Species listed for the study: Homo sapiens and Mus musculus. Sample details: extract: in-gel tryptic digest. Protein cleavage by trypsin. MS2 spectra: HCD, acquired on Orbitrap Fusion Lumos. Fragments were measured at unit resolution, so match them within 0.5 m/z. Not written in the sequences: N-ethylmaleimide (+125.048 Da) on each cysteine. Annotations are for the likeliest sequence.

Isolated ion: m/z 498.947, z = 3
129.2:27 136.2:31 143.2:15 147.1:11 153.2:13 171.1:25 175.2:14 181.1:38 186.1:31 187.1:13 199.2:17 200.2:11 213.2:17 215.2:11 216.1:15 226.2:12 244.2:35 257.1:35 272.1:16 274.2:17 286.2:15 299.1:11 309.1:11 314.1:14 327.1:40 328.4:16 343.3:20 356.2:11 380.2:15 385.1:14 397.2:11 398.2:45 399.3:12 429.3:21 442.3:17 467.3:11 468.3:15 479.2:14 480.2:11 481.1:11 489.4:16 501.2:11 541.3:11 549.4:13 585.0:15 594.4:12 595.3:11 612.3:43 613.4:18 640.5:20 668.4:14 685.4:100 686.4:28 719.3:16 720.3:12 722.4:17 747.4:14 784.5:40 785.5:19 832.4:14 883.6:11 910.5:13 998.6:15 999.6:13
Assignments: {"y(1)+ +K": 147.1, "y(2)+ +P": 244.2, "y(4)+ +GK": 429.3, "y(4)++": 215.2, "y(7)+ +GQA": 685.4, "y(7)++": 343.3, "y(8)+ +V": 784.5, "y(9)+ +V": 883.6, "y(9)++": 442.3, "y(10)+ +D": 998.6, "y(11)++ +V": 549.4, "y(12)++ +A": 585.0, "b(2)+ +[+42.0106]-VG": 199.2, "b(3)+ +Q": 327.1, "b(4)+ +A": 398.2, "b(6)+ +VD": 612.3, "b(7)++ +V": 356.2, "b(2)-H2O+": 181.1, "b(3)-H2O+": 309.1, "b(4)-H2O+": 380.2, "b(10)-H2O++": 489.4, "a(2)+": 171.1, "a(3)+": 299.1, "y(7)-NH3+ or y(14)-H2O++": 668.4, "b(4)+ isotope": 399.3, "b(6)+ isotope": 613.4, "y(7)+ isotope": 686.4, "y(8)+ isotope": 785.5}
Proposed sequence: [+42.0106]-VGQAVDVVGQAGKPK
Match confidence: 0.85
Calculated monoisotopic mass: 1493.8202 Da
Intensity explained: 54%
Bond coverage: 10 of 14
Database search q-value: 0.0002
Measured neutral mass: 1493.819 Da
Residues whose order the peaks leave open: V1-G2, G9-A11, G12-K13